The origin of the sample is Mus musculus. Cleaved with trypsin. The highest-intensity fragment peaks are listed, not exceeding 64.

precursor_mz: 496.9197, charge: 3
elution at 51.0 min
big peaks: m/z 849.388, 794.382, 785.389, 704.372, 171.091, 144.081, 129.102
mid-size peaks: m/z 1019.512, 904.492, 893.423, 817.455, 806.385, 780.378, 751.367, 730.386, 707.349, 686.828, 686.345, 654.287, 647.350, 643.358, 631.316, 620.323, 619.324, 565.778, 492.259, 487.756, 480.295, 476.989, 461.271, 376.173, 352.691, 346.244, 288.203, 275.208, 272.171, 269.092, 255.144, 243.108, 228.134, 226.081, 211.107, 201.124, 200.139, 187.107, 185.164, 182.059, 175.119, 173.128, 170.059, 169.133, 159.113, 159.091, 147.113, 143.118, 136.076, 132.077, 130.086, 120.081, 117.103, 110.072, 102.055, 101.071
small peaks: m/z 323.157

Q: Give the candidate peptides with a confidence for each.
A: VQNQDSLGWDAKK
Conf.: 0.99

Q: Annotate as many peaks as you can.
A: 147.113 -> y1 +K | 275.208 -> y2 +K | 346.244 -> y3 +A | 461.271 -> y4 +D | 647.350 -> y5 +W | 704.372 -> y6 +G | 352.691 -> y6²⁺ | 817.455 -> y7 +L | 904.492 -> y8 +S | 1019.512 -> y9 +D | 631.316 -> y11²⁺ +NQ | 228.134 -> b2 +VQ | 129.102 -> y1-H2O | 130.086 -> y1-NH3 | 565.778 -> y10-NH3²⁺ | 686.828 -> y12-NH3²⁺ | 211.107 -> b2-NH3 | 654.287 -> b6-H2O | 200.139 -> a2 | 101.071 -> Imm-Q | 159.091 -> Imm-W